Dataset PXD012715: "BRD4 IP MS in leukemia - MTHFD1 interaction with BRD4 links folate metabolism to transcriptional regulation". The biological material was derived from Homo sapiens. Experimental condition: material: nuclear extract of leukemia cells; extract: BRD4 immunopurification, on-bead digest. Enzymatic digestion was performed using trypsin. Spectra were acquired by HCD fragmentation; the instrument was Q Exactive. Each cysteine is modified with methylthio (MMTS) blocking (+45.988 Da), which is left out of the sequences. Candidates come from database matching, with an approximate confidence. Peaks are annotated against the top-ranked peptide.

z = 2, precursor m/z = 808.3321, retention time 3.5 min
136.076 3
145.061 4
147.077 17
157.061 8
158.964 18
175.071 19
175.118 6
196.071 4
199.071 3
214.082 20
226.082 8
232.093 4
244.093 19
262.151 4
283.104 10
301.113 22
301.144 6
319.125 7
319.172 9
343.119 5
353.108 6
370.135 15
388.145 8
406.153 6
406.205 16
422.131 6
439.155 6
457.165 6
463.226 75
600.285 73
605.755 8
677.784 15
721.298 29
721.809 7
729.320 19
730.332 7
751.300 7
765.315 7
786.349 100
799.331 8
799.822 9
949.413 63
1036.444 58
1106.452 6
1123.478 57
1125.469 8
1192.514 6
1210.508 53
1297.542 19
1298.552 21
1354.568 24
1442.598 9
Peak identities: y1 (175.118); y2 (262.151); y3 (319.172); y4 (406.205); y5 (463.226); y6 (600.285); y7 (729.320); y8 (786.349); y9 (949.413); y10 (1036.444); y11 (1123.478); y12 (1210.508); y12²⁺ (605.755); y13 (1297.542); y14 (1354.568); y14²⁺ (677.784); y15²⁺ (721.298); b2 (175.071); b4 (319.125); b5 (406.153); y11-NH3 (1106.452); b2-H2O (157.061); b3-H2O (244.093); b4-H2O (301.113); b5-H2O (388.145); a2 (147.077); precursor-H2O²⁺ (799.331); precursor-NH3²⁺ (799.822); internal SG (145.061); internal SSG-H2O (214.082); internal SSG (232.093); imm Y (136.076); y13+i (1298.552)
Best hit: SSSGSSSSYGQ[Deamidated]HGSGSR (prob. 98%)
Mods: deamidation on Q11
Molecular formula: C61H94N22O30
Error: -0.6 ppm
Explained intensity: 85%
Bond coverage: 15 of 16
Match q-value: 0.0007
Source protein: Hornerin (HRNR, Q86YZ3)
Organism: Homo sapiens
Residues whose order the peaks leave open: none